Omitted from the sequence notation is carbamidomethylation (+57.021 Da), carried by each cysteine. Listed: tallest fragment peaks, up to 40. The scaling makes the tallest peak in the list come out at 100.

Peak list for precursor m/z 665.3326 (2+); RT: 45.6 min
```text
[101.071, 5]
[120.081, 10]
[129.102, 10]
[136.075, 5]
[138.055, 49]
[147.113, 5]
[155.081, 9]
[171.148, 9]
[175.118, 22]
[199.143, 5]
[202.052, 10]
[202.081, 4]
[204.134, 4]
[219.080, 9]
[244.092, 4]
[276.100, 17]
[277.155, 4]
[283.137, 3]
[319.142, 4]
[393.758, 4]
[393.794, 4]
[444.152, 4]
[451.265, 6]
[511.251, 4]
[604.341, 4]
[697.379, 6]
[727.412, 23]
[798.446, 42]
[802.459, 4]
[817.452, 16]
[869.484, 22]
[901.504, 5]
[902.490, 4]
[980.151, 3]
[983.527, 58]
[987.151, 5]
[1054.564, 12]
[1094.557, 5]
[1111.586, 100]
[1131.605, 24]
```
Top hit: AM[Oxidation]GANAAYIYIR
Match confidence: confident, 99%
Modified residues: oxidation on M2
Formula: C59H92N16O17S
Share of listed intensity explained: 64%
Protein match: NADH dehydrogenase [ubiquinone] flavoprotein 1, mitochondrial (A0A3Q0KC95)
Position in protein: 154-165
Observed mass: 1328.651 Da
Order not shown by the fragments: A1-M2, Y8-I9, Y10-I11
Fragment matches:
* 1111.59 = y10
* 983.53 = y8
* 798.45 = y6
* 727.41 = y5
* 869.48 = y7
* 175.12 = y1
* 276.10 = b3
* 1054.56 = y9
* 219.08 = b2
* 155.08 = b2-CH4SO
* 451.27 = y3
* 1094.56 = y10-NH3
* 136.08 = immonium Y
* 511.25 = internal AYIY
* 444.15 = b5-NH3
* 277.16 = internal YI
* 283.14 = b4-CH4SO

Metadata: Organism: Schistosoma mansoni. Recorded for this sample: material: esophageal fragment of adult worm; time: adult, 45 days after mouse infection. Proteins were cut into peptides with trypsin. MS used: Q Exactive HF.